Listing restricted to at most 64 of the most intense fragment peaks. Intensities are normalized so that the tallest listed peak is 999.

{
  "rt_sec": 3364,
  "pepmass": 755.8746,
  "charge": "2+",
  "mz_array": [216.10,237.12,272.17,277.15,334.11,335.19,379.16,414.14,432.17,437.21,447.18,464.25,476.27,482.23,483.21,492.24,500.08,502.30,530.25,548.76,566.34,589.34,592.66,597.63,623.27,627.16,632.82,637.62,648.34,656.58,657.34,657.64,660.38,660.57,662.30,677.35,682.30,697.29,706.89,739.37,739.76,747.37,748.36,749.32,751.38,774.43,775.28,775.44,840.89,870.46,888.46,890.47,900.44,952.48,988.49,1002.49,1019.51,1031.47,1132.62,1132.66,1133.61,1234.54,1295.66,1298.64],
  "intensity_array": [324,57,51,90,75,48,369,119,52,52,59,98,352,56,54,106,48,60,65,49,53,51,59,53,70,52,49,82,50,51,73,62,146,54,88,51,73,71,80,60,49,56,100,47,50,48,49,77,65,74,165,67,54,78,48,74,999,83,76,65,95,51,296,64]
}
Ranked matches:
  SQYIMNNAISEIK, 99%
Mods: none
Chemical formula: C65H107N17O22S
Monoisotopic mass: 1509.7497 Da
Error: -10.0 ppm
Share of listed intensity explained: 55%
Cleavages seen: 8 of 12
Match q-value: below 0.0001
Assigned peaks: 476.27 y4; 589.34 y5; 660.38 y6; 774.43 y7; 888.46 y8; 1019.51 y9; 1132.62 y10; 1295.66 y11; 648.34 y11 2+; 216.10 b2; 379.16 b3; 492.24 b4; 623.27 b5; 870.46 y8-H2O; 1002.49 y9-NH3; 1234.54 b11-NH3; 464.25 a4; 747.37 parent-NH3 2+; 277.15 int(YI)

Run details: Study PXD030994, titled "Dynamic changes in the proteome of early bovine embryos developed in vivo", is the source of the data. The sample originates from Bos taurus. Recorded for this sample: strain: Holstein (donor dams); material: pooled embryos; setting: developed in vivo; time: blastocyst. Cleavage enzyme: trypsin. The mass spectrometer was timsTOF Pro.